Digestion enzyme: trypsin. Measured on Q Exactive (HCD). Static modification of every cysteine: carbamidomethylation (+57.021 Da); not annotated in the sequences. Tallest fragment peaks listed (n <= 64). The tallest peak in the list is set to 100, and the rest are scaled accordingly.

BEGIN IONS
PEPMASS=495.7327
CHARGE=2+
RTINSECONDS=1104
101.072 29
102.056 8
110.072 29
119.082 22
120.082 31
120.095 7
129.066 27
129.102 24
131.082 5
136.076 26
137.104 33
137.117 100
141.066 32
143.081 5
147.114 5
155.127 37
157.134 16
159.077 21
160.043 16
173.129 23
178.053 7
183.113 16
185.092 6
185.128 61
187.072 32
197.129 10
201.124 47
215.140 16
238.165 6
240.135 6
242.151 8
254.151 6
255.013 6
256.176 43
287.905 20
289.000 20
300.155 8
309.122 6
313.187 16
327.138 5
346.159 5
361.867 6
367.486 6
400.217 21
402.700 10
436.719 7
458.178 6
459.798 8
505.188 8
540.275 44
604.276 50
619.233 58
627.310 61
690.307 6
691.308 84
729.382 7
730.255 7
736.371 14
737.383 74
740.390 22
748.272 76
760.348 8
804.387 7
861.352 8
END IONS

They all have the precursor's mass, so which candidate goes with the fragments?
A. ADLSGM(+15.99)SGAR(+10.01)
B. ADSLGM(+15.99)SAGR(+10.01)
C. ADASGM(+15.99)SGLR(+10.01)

Answer: A
Count the b and y ions that match: 10 for A, 8 for B and 4 for C.

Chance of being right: 99%
Matched peaks: {"159.077": "a2", "185.128": "y1", "187.072": "b2", "300.155": "b3", "313.187": "y3", "346.159": "y7++", "400.217": "y4", "402.700": "y8++", "540.275": "y6-CH4SO", "604.276": "y6", "627.310": "y7-CH4SO", "691.308": "y7", "740.390": "y8-CH4SO", "804.387": "y8"}